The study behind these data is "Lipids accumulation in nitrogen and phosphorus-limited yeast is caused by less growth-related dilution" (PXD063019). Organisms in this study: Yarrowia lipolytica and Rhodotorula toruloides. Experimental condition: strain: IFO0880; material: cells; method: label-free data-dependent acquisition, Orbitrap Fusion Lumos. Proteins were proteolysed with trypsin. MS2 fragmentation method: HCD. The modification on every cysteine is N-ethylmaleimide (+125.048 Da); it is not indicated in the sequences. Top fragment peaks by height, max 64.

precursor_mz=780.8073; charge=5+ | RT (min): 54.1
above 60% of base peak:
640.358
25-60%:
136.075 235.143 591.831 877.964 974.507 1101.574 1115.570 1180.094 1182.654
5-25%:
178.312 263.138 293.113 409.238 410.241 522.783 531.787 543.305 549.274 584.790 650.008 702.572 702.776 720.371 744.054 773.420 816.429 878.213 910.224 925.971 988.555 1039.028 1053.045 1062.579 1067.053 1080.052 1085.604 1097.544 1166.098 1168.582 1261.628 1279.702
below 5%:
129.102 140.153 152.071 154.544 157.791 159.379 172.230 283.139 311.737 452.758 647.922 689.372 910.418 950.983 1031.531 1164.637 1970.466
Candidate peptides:
#1 VYEPPVRQPAASSAPFVRPSSDPNAPPPSKPPTMSLK 0.90
Molecular formula: C175H275N47O52S; Explained intensity: 53%; Measured neutral mass: 3899.000 Da; Order taken from the database: V1-Y2, P4-A14, P15-R18, S20-A25, S29-K30, P31-K37
Fragment ions:
mz,ion
129.102,y1-18
136.075,imm Y
235.143,a2
263.138,b2
283.139,internal PNA
293.113,internal YE
410.241,internal PPSK
543.305,y10^2
591.831,y11^2
640.358,y12^2
650.008,y19^3
702.572,y34^5
702.776,y34^5 13C
773.420,y7
816.429,y23^3
925.971,y18^2
974.507,y19^2
988.555,y9
1085.604,y10
1164.637,y11-18
1182.654,y11
1279.702,y12